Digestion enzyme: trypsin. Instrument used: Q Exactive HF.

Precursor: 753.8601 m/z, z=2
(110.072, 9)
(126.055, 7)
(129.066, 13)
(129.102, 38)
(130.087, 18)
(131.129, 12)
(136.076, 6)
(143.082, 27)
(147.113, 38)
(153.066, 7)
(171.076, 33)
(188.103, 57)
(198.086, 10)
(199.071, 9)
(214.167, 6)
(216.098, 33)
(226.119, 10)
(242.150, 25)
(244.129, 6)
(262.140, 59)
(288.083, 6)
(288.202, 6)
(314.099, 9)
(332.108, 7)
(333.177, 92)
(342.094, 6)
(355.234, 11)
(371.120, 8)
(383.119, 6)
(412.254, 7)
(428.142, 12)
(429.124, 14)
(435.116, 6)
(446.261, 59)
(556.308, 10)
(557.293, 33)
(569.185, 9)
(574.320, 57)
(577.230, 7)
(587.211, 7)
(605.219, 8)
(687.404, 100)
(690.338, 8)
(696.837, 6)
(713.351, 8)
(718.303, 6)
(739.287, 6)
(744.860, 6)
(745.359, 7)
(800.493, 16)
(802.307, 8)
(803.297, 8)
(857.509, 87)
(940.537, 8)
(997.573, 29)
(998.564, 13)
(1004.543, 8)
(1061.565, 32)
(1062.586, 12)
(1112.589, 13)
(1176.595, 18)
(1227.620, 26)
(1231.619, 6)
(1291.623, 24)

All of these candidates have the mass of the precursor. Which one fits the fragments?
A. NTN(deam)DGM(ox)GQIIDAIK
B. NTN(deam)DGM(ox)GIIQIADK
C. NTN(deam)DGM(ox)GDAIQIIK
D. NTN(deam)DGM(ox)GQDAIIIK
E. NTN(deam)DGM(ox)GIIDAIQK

(B)

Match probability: 99%
Fragment assignments: 147.113 [y1], 262.140 [y2], 333.177 [y3], 446.261 [y4], 574.320 [y5], 687.404 [y6], 800.493 [y7], 857.509 [y8], 1004.543 [y9], 1061.565 [y10], 1176.595 [y11], 1291.623 [y12], 696.837 [y13^2], 216.098 [b2], 129.102 [y1-18], 130.087 [y1-17], 244.129 [y2-18], 556.308 [y5-18], 557.293 [y5-17], 997.573 [y10-64], 1112.589 [y11-64], 1227.620 [y12-64], 198.086 [b2-18], 199.071 [b2-17], 314.099 [b3-17], 428.142 [b4-18], 429.124 [b4-17], 802.307 [b8-18], 188.103 [a2], 744.860 [precursor-18^2], 242.150 [internal IQ], 288.083 [internal N(deam)DG], 332.108 [internal TN(deam)D], 355.234 [internal IIQ], 412.254 [internal GIIQ], 435.116 [internal N(deam)DGM(ox)], 745.359 [precursor-18^2 isotope]